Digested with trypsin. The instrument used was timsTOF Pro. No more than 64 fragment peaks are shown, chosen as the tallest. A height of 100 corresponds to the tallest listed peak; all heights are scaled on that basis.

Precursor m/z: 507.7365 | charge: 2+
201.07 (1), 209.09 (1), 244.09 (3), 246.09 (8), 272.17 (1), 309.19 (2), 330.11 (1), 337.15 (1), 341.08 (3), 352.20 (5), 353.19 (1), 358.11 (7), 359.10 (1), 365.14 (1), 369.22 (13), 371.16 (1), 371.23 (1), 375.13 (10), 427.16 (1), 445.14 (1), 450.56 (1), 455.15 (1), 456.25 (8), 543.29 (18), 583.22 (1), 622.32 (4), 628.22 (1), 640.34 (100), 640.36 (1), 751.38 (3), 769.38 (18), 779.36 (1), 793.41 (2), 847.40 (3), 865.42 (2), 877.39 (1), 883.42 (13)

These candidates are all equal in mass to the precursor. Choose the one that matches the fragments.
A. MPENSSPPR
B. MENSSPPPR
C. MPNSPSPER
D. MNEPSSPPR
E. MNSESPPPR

Best fit: D
Matched b and y ions: 5 for A, 5 for B, 1 for C, 9 for D and 5 for E.

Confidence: high, 99%
Fragment ions:
| m/z | ion |
|---|---|
| 244.09 | int(NE) |
| 246.09 | b2+ |
| 272.17 | y2+ |
| 352.20 | y3-NH3+ |
| 358.11 | b3-NH3+ |
| 369.22 | y3+ |
| 375.13 | b3+ |
| 455.15 | b4-NH3+ |
| 456.25 | y4+ |
| 543.29 | y5+ |
| 640.34 | y6+ |
| 751.38 | y7-H2O+ |
| 769.38 | y7+ |
| 865.42 | y8-H2O+ |
| 883.42 | y8+ |